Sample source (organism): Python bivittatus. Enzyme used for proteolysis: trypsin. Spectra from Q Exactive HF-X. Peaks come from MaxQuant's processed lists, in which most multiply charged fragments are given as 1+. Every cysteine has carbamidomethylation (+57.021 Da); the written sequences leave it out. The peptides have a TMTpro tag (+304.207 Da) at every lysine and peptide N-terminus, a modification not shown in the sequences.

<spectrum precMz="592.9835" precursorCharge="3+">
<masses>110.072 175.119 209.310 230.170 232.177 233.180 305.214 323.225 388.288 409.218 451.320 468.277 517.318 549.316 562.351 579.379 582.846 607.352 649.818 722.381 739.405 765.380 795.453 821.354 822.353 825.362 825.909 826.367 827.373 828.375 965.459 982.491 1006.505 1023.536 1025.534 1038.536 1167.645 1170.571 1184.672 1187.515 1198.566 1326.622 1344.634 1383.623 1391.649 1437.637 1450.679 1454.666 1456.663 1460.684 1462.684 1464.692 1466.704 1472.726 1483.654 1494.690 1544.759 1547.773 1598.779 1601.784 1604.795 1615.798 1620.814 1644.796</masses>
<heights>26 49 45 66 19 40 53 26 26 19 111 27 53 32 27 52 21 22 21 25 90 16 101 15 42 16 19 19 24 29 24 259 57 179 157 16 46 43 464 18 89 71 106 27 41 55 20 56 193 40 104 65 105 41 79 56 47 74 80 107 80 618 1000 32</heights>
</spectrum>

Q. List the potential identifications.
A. YRDQDSEQK
Match probability: 99%

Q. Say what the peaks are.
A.
305.214 intact tag
451.320 y1
468.277 b1
562.351 y2-NH3
579.379 y2
607.352 b2-NH3
722.381 b3-NH3
739.405 b3
795.453 y4
965.459 b5-NH3
982.491 b5
1038.536 y6
1170.571 a7
1198.566 b7
1326.622 b8

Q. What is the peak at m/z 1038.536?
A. The peak at m/z 1038.536 belongs to y6, i.e. the last 6 residues (QDSEQK), charge 1+.

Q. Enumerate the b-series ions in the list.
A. b1, b3, b5, b7 and b8.